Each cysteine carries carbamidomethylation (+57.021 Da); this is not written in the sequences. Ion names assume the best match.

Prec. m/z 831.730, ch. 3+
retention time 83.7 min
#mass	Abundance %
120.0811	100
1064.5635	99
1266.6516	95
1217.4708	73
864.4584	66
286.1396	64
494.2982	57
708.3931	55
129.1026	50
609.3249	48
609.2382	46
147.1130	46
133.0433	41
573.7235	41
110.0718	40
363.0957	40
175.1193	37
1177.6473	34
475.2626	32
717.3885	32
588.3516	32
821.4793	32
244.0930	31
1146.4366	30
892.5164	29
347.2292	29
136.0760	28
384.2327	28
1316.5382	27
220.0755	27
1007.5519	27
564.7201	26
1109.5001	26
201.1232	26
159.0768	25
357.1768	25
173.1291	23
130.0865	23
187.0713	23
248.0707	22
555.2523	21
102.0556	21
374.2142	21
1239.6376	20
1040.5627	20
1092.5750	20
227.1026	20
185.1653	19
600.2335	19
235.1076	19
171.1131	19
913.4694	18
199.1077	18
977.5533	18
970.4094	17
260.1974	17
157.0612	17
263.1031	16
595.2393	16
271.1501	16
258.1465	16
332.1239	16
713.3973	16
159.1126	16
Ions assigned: {"147.1130": "y1 +K", "260.1974": "y2 +L", "347.2292": "y3 +S", "494.2982": "y4 +F", "609.3249": "y5 +D", "708.3931": "y6 +V", "821.4793": "y7 +L", "892.5164": "y8 +A", "1064.5635": "y10 +GD", "1177.6473": "y11 +L", "248.0707": "b2 +CS", "363.0957": "b3 +D", "1146.4366": "b10", "573.7235": "b10++", "1217.4708": "b11 +A", "609.2382": "b11++", "1316.5382": "b12 +V", "129.1026": "y1-H2O", "130.0865": "y1-NH3", "564.7201": "b10-H2O++", "600.2335": "b11-H2O++", "133.0433": "a1", "220.0755": "a2", "159.0768": "int. DA-CO", "171.1131": "int. AV", "173.1291": "int. SL-CO", "187.0713": "int. DA", "201.1232": "int. SL", "235.1076": "int. FS", "244.0930": "int. GDA", "263.1031": "int. DF", "286.1396": "int. LGD", "357.1768": "int. LGDA", "102.0556": "imm(E)", "110.0718": "imm(H)", "120.0811": "imm(F)"}
Possible identities: {"CSDLESHSTEAVLGDALVDFSLK": "99%"}
Modifications: only the fixed ones
Formula: C106H169N27O40S
Matched intensity: 65%
Bond coverage: 14 of 22
Species: Homo sapiens
Neutral mass: 2492.168 Da

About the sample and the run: The sample under study is from Homo sapiens. Supernatant proteins of IL-1beta-stimulated fibroblasts digested for bottom-up data-dependent LC-MS/MS on a Q Exactive Orbitrap; MaxQuant label-free quantification. Experimental condition: material: cell culture supernatant; extract: secreted protein fraction; treatment: interleukin 1-beta; method: data-dependent LC-MS/MS, Q Exactive, label-free. How were the ions fragmented? By HCD.